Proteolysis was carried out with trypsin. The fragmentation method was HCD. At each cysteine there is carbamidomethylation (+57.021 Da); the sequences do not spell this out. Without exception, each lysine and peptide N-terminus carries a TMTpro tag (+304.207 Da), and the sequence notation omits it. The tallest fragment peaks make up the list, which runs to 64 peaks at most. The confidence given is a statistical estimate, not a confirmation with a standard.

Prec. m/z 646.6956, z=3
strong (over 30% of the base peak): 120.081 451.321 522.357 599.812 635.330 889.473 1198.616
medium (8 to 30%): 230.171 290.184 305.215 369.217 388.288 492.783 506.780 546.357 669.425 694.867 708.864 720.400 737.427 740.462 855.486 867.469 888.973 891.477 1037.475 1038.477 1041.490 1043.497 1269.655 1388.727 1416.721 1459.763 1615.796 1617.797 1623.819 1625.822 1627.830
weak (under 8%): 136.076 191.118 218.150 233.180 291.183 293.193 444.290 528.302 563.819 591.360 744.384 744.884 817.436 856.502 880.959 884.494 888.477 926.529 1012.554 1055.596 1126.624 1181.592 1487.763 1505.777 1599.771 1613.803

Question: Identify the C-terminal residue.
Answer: K (lysine).

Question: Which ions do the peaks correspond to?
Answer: y1 451.321, y2 522.357, y3 669.425, y4 740.462, y5 855.486, y6 926.529, b3 737.427, b3 2+ 369.217, b4 884.494, b5 1012.554, b5 2+ 506.780, b7 1198.616, b7 2+ 599.812, b8 1269.655, b8 2+ 635.330, b9 1416.721, b9 2+ 708.864, b10 1487.763, b10 2+ 744.384, y10-H2O 1459.763, b2-NH3 591.360, b3-NH3 720.400, b4-NH3 867.469, b7-NH3 1181.592, a4 856.502, a9 1388.727, imm. F 120.081, tag ion 305.215, b10 2+ isotope 744.884

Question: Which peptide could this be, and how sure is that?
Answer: RFEFQADAFAK
How sure: very strong, 99%
Other possibilities: none in contention

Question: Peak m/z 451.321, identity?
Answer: m/z: 451.321 | Ion: y1 | Description: the last residue (K), charge 1+

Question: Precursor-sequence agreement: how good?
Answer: Calculated m/z 646.6958 implies an error of -0.3 ppm.

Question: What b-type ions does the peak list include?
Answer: b3, b4, b5, b7, b8, b9 and b10.